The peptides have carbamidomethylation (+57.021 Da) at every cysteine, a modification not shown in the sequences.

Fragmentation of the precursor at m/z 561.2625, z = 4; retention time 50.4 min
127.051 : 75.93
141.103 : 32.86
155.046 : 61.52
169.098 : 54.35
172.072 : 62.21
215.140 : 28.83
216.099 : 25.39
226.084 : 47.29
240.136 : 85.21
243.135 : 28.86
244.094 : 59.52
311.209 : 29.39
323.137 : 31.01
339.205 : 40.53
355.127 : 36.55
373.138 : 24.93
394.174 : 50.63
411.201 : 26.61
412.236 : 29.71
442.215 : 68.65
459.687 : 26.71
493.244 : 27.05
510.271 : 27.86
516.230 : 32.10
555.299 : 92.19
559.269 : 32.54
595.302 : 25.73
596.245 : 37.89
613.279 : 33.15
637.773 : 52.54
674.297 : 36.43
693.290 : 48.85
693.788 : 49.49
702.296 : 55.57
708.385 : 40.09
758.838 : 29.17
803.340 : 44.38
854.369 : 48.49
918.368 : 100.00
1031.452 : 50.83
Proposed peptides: {"NPAAVCLLENELDEDM[+15.9949]HQK": "very strong, 99%"}
Mods: oxidation on M16
Chemical formula: C92H148N26O35S2
Precursor mass error: +7.4 ppm
Backbone bonds with an ion: 10 of 18
From protein: Phenazine biosynthesis-like domain-containing protein (PBLD, P30039)
Position in protein: 19-37
Protein's organism: Homo sapiens
Precursor neutral mass: 2241.021 Da
Fragment annotation: [(412.236, "y(3)"), (559.269, "y(4)"), (674.297, "y(5)"), (803.340, "y(6)"), (918.368, "y(7)"), (459.687, "y(7)^2"), (1031.452, "y(8)"), (516.230, "y(8)^2"), (637.773, "y(10)^2"), (702.296, "y(11)^2"), (758.838, "y(12)^2"), (613.279, "b(6)"), (854.369, "y(7)-CH4SO"), (693.290, "y(11)-H2O^2"), (693.788, "y(11)-NH3^2"), (240.136, "int. PAA"), (339.205, "int. PAAV"), (355.127, "int. ENE-H2O"), (373.138, "int. ENE")]

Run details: Origin (species): Homo sapiens. Fragmented using HCD.